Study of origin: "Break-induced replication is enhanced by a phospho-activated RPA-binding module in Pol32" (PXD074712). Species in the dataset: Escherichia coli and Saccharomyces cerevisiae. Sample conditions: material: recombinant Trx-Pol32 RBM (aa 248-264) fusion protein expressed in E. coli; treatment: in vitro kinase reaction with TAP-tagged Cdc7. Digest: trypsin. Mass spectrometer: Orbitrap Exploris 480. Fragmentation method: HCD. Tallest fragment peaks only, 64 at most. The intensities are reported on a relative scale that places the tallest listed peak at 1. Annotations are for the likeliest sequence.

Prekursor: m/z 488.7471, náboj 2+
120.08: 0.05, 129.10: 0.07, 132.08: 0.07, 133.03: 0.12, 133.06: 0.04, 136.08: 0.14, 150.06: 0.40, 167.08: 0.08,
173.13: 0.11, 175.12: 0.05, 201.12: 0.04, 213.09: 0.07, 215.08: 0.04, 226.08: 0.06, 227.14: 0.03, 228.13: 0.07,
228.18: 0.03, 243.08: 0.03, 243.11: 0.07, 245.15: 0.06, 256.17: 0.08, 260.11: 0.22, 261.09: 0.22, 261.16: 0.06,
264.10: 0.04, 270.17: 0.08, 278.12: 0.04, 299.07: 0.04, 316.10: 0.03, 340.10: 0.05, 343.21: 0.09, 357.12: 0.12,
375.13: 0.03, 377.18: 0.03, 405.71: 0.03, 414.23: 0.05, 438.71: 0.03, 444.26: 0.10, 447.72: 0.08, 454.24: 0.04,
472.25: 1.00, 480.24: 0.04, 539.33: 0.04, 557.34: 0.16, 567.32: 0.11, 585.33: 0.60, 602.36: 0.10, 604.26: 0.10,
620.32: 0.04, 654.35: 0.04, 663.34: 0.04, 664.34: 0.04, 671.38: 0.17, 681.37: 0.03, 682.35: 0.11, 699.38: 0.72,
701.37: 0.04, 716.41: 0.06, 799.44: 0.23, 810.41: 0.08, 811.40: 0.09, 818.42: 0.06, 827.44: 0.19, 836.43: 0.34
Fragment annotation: 150.06 is y1 +M, 278.12 is y2 +Q, 256.17 is b2 +RV, 343.21 is b3 +S, 472.25 is b4 +E, 585.33 is b5 +L, 699.38 is b6 +N, 827.44 is b7 +Q, 414.23 is b7^2, 260.11 is y2-H2O, 261.09 is y2-NH3, 375.13 is y3-NH3, 454.24 is b4-H2O, 567.32 is b5-H2O, 681.37 is b6-H2O, 682.35 is b6-NH3, 810.41 is b7-NH3, 405.71 is b7-NH3^2, 228.18 is a2, 444.26 is a4, 557.34 is a5, 671.38 is a6, 799.44 is a7, 480.24 is p-NH3^2, 228.13 is internal-LN, 243.11 is internal-NQ
Call: RVSELNQM, probability 0.99
Modifications: none
Calculated monoisotopic mass: 975.4808 Da
Matched intensity: 66%
Bond coverage: 6 of 7
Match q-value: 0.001
Species: Escherichia coli
Termini: one end was not made by the enzyme
Order taken from the database: R1-V2